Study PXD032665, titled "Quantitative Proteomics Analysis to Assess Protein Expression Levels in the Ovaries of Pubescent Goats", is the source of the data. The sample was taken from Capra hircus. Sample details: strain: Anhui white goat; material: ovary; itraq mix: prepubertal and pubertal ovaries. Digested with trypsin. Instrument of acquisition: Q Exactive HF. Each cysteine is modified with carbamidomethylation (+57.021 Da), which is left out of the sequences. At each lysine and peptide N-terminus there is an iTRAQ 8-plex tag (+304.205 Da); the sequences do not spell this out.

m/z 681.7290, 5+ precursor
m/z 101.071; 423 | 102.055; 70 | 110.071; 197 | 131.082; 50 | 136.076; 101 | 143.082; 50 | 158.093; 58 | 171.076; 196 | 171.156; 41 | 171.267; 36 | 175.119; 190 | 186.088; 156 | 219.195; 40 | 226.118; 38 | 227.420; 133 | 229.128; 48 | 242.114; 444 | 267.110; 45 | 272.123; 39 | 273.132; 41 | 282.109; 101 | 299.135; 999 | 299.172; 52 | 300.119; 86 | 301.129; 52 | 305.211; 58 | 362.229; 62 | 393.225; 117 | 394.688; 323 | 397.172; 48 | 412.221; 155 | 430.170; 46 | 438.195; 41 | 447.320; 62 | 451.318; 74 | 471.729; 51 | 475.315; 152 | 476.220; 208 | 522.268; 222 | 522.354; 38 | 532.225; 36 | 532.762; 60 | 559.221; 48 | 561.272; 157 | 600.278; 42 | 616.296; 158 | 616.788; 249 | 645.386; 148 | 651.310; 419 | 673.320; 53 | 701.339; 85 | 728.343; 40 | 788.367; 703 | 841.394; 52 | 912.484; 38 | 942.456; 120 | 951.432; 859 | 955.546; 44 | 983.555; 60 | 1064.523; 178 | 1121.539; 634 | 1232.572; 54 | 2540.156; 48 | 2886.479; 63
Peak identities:
175.119,y1 +R
476.220,y4 +M(ox)GP
788.367,y8
394.688,y8^2
942.456,y10 +PG
471.729,y10^2
362.229,b1 +G
475.315,b2 +L
645.386,b4 +P(ox)G
983.555,b8
158.093,y1-NH3
447.320,a2
955.546,a8
226.118,internal PGA
242.114,internal GAP(ox)
282.109,internal GEP(ox)-H2O
299.135,internal GP(ox)Q
300.119,internal GEP(ox)
397.172,internal PGEP(ox)
438.195,internal P(ox)GP(ox)PG
101.071,immonium Q
102.055,immonium E
305.211,intact tag
Assignment: GLP(ox)GP(ox)PGAP(ox)GP(ox)QGFQGPPGEP(ox)GEPGASGPM(ox)GPR (long shot); else GLP(ox)GP(ox)PGAP(ox)GPQGFQGP(ox)PGEP(ox)GEPGASGPM(ox)GPR (long shot); else GLP(ox)GP(ox)PGAP(ox)GP(ox)QGFQGPP(ox)GEPGEPGASGPM(ox)GPR (long shot); else GLP(ox)GP(ox)PGAP(ox)GPQGFQGP(ox)P(ox)GEPGEPGASGPM(ox)GPR (long shot)
The doubt is over which residue is modified.